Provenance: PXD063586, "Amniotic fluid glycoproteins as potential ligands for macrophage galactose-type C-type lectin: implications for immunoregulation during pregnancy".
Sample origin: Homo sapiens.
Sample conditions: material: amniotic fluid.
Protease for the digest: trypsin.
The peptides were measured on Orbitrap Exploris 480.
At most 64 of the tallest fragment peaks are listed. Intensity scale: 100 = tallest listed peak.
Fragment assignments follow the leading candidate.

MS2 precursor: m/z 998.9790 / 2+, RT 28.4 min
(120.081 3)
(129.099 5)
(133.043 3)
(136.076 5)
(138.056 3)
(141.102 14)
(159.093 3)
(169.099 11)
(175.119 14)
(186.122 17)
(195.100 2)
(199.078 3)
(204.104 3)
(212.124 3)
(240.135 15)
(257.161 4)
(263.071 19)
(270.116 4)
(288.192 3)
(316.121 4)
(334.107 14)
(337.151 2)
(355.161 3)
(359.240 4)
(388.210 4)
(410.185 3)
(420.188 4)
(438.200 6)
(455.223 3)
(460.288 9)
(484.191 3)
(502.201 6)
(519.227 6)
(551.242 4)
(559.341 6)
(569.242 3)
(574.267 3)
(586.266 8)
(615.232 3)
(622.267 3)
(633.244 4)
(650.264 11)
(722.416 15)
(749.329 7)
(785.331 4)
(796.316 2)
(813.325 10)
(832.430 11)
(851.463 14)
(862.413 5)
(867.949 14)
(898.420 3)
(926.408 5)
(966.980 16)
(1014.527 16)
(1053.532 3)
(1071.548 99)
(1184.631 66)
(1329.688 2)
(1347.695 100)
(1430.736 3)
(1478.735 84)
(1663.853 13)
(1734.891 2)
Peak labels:
  175.119 y1
  359.240 y3
  460.288 y4
  722.416 y6
  851.463 y7
  1014.527 y8
  1071.548 y9
  1184.631 y10
  1347.695 y11
  1478.735 y12
  1663.853 y13
  832.430 y13^2+
  1734.891 y14
  867.949 y14^2+
  263.071 b2
  334.107 b3
  519.227 b4
  650.264 b5
  813.325 b6
  926.408 b7
  1053.532 y9-H2O
  1329.688 y11-H2O
  455.223 b4-CH4SO
  502.201 b4-NH3
  586.266 b5-CH4SO
  633.244 b5-NH3
  749.329 b6-CH4SO
  862.413 b7-CH4SO
  622.267 a5
  785.331 a6
  898.420 a7
  966.980 precursor-CH4SO^2+
  257.161 internal AK(+57.02)
  136.076 immonium Y
Best candidate: M(+15.99)DAK(+57.02)MYLGYEYVTAIR
Posterior probability: 0.90
Mods: oxidation on M1 and carbamidomethylation on K4
Elemental formula: C89H137N21O27S2
Error: +0.0 ppm
Explained intensity: 80%
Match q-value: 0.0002
Protein: Serotransferrin (TF, P02787)
Location: 328-343
Measured neutral mass: 1995.943 Da